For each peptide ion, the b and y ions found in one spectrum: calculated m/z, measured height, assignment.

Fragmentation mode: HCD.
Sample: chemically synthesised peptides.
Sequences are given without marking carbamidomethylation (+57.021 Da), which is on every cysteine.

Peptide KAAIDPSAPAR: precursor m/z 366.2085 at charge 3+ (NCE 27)
Mz 172.1080 abundance 254 annotation y3^2
Mz 175.1190 abundance 200 annotation y1
Mz 200.1394 abundance 22 annotation b2
Mz 207.6266 abundance 23 annotation y4^2
Mz 246.1561 abundance 107 annotation y2
Mz 250.1474 abundance 14 annotation b5^2
Mz 271.1765 abundance 48 annotation b3
Mz 298.6738 abundance 26 annotation b6^2
Mz 299.6690 abundance 140 annotation y6^2
Mz 343.2088 abundance 999 annotation y3
Mz 384.2605 abundance 165 annotation b4
Mz 414.2459 abundance 438 annotation y4
Mz 499.2875 abundance 670 annotation b5
Mz 501.2780 abundance 376 annotation y5
Mz 596.3402 abundance 29 annotation b6
Mz 598.3307 abundance 112 annotation y6
Mz 683.3723 abundance 136 annotation b7
Mz 754.4094 abundance 20 annotation b8

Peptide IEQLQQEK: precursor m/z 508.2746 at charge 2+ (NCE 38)
Mz 147.1128 abundance 340 annotation y1
Mz 243.1339 abundance 881 annotation b2
Mz 276.1554 abundance 269 annotation y2
Mz 323.1819 abundance 30 annotation y5^2
Mz 371.1925 abundance 384 annotation b3
Mz 404.2140 abundance 564 annotation y3
Mz 484.2766 abundance 26 annotation b4
Mz 532.2725 abundance 655 annotation y4
Mz 645.3566 abundance 999 annotation y5
Mz 773.4152 abundance 759 annotation y6
Mz 902.4578 abundance 853 annotation y7

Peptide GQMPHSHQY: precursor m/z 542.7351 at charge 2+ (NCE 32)
Mz 182.0812 abundance 34 annotation y1
Mz 186.0873 abundance 999 annotation b2
Mz 310.1397 abundance 73 annotation y2
Mz 317.1278 abundance 75 annotation b3
Mz 336.1484 abundance 86 annotation y5^2
Mz 384.6748 abundance 199 annotation y6^2
Mz 388.1689 abundance 27 annotation b7^2
Mz 447.1987 abundance 135 annotation y3
Mz 450.1951 abundance 70 annotation y7^2
Mz 452.1982 abundance 73 annotation b8^2
Mz 534.2307 abundance 240 annotation y4
Mz 551.2395 abundance 24 annotation b5
Mz 638.2715 abundance 19 annotation b6
Mz 671.2896 abundance 176 annotation y5
Mz 768.3423 abundance 671 annotation y6
Mz 775.3304 abundance 85 annotation b7
Mz 899.3829 abundance 150 annotation y7

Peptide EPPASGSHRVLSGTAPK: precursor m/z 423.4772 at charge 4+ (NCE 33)
Mz 147.1128 abundance 333 annotation y1
Mz 227.1026 abundance 43 annotation b2
Mz 244.1656 abundance 999 annotation y2
Mz 315.2027 abundance 144 annotation y3
Mz 432.9055 abundance 48 annotation y13^3
Mz 456.5845 abundance 44 annotation y14^3
Mz 488.9354 abundance 284 annotation y15^3
Mz 533.3118 abundance 55 annotation y10^2
Mz 560.3038 abundance 85 annotation y6
Mz 605.3386 abundance 204 annotation y12^2
Mz 648.8546 abundance 796 annotation y13^2
Mz 673.3879 abundance 42 annotation y7
Mz 684.3731 abundance 793 annotation y14^2

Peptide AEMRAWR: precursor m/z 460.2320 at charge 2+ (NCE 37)
Mz 175.1190 abundance 508 annotation y1
Mz 201.0870 abundance 256 annotation b2
Mz 294.6719 abundance 42 annotation y4^2
Mz 332.1275 abundance 12 annotation b3
Mz 360.1921 abundance 999 annotation y5^2
Mz 361.1983 abundance 131 annotation y2
Mz 424.7134 abundance 18 annotation y6^2
Mz 432.2354 abundance 376 annotation y3
Mz 488.2286 abundance 145 annotation b4
Mz 559.2657 abundance 96 annotation b5
Mz 719.3770 abundance 10 annotation y5
Mz 745.3450 abundance 72 annotation b6

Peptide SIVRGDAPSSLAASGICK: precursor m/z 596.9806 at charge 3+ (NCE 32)
Mz 147.1128 abundance 166 annotation y1
Mz 201.1234 abundance 148 annotation b2
Mz 282.6441 abundance 16 annotation y5^2
Mz 307.1435 abundance 530 annotation y2
Mz 350.1928 abundance 16 annotation b7^2
Mz 398.7192 abundance 87 annotation b8^2
Mz 410.2233 abundance 21 annotation y8^2
Mz 420.2275 abundance 77 annotation y3
Mz 442.2352 abundance 36 annotation b9^2
Mz 477.2490 abundance 378 annotation y4
Mz 485.7513 abundance 60 annotation b10^2
Mz 497.2553 abundance 16 annotation y10^2
Mz 542.2933 abundance 62 annotation b11^2
Mz 545.7817 abundance 34 annotation y11^2
Mz 564.2810 abundance 597 annotation y5
Mz 577.8118 abundance 61 annotation b12^2
Mz 628.3413 abundance 224 annotation b6
Mz 635.3181 abundance 782 annotation y6
Mz 699.3784 abundance 705 annotation b7
Mz 706.3552 abundance 999 annotation y7
Mz 794.9092 abundance 58 annotation y16^2
Mz 796.4312 abundance 31 annotation b8
Mz 819.4393 abundance 145 annotation y8
Mz 883.4632 abundance 168 annotation b9
Mz 906.4713 abundance 99 annotation y9
Mz 970.4952 abundance 555 annotation b10
Mz 993.5034 abundance 81 annotation y10
Mz 1083.5793 abundance 64 annotation b11
Mz 1090.5562 abundance 20 annotation y11
Mz 1154.6165 abundance 28 annotation b12

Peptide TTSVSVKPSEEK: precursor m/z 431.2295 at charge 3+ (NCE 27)
Mz 147.1128 abundance 248 annotation y1
Mz 203.1026 abundance 233 annotation b2
Mz 276.1554 abundance 144 annotation y2
Mz 295.1450 abundance 134 annotation y5^2
Mz 359.1925 abundance 62 annotation y6^2
Mz 452.2427 abundance 471 annotation y8^2
Mz 501.7769 abundance 310 annotation y9^2
Mz 545.2930 abundance 999 annotation y10^2
Mz 589.2828 abundance 530 annotation y5
Mz 595.8168 abundance 366 annotation y11^2
Mz 717.3777 abundance 233 annotation y6
Mz 816.4462 abundance 101 annotation y7

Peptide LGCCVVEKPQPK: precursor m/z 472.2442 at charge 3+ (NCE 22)
Mz 147.1128 abundance 6 annotation y1
Mz 171.1128 abundance 89 annotation b2
Mz 235.1421 abundance 3 annotation y4^2
Mz 244.1656 abundance 20 annotation y2
Mz 299.1896 abundance 7 annotation y5^2
Mz 331.1435 abundance 14 annotation b3
Mz 363.7109 abundance 4 annotation y6^2
Mz 413.2451 abundance 11 annotation y7^2
Mz 469.2769 abundance 35 annotation y4
Mz 491.1741 abundance 5 annotation b4
Mz 542.7946 abundance 94 annotation y9^2
Mz 586.2836 abundance 3 annotation b10^2
Mz 590.2425 abundance 21 annotation b5
Mz 597.3719 abundance 15 annotation y5
Mz 622.8099 abundance 443 annotation y10^2
Mz 651.3207 abundance 999 annotation y11^2
Mz 689.3109 abundance 6 annotation b6
Mz 726.4145 abundance 26 annotation y6
Mz 818.3535 abundance 7 annotation b7
Mz 825.4828 abundance 19 annotation y7
Mz 924.5513 abundance 6 annotation y8
Mz 1084.5819 abundance 3 annotation y9